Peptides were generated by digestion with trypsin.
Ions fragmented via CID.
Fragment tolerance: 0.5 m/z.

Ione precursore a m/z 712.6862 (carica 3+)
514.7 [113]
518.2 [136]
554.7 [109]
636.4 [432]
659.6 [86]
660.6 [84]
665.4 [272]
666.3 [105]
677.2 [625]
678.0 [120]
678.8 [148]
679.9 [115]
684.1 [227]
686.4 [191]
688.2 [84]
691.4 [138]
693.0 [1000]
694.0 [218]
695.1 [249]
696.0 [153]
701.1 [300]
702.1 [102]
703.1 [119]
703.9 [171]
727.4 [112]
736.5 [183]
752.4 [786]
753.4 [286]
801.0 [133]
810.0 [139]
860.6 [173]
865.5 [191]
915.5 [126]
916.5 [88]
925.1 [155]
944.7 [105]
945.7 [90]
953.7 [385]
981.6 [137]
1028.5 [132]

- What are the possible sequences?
  TEADSKDPAIDQLSFTELR
Reliability: 99%

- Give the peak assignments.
  693.0 (b13++), 752.4 (y6), 636.4 (b12++), 953.7 (y17++), 753.4 (y6 M+1), 665.4 (y5), 865.5 (y7), 736.5 (b14++), 860.6 (y15++ or b16++), 925.1 (b17++), 810.0 (b15++), 981.6 (b18++), 518.2 (y4), 1028.5 (b10), 915.5 (b9), 514.7 (b10++), 727.4 (b14-H2O++), 554.7 (y9++), 666.3 (y5 M+1), 916.5 (b9 M+1)

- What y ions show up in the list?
  y4, y5, y6, y7, y9 and y17.

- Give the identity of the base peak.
  Ion b13++ is the peak at m/z 693.0: the first 13 residues (TEADSKDPAIDQL), charge 2+.

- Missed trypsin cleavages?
  n = 1; after K6.

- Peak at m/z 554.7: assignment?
  Ion: y9++. m/z: 554.7. Corresponds to the last 9 residues (DQLSFTELR), charge 2+.